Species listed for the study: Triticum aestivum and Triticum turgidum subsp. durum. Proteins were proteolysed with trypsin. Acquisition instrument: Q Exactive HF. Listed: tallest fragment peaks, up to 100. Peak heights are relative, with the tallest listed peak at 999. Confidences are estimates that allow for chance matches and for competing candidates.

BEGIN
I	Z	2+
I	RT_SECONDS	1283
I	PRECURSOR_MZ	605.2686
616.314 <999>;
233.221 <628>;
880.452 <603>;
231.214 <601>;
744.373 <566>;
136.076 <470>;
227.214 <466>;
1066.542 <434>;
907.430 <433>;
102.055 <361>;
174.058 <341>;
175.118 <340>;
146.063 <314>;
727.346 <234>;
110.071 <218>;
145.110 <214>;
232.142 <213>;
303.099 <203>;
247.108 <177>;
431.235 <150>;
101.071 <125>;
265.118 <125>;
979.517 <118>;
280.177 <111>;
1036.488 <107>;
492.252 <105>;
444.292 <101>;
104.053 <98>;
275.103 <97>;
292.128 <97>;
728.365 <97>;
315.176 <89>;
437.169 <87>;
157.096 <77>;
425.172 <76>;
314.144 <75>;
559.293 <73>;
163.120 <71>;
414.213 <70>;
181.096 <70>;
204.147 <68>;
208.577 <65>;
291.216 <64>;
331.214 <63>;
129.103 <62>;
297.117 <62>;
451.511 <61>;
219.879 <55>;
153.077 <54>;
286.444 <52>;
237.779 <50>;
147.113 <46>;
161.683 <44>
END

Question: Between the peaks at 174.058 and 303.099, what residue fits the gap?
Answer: The two peaks differ by 129.041; this matches glutamate (E), residue mass 129.043.

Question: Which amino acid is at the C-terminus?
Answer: Arginine, i.e. R.

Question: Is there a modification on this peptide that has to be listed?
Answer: Yes, the following: acetylation on the N-terminus.

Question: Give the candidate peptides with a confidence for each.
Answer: [Acetyl]-MEYQGQQQR [secure, 99%]

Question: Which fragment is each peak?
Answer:
mz,ion
175.118,y1
431.235,y3
559.293,y4
616.314,y5
744.373,y6
907.430,y7
174.058,b1
303.099,b2
414.213,y3-NH3
727.346,y6-NH3
146.063,a1
275.103,a2
292.128,internal YQ
314.144,internal QGQ
101.071,imm. Q
102.055,imm. E
104.053,imm. M
136.076,imm. Y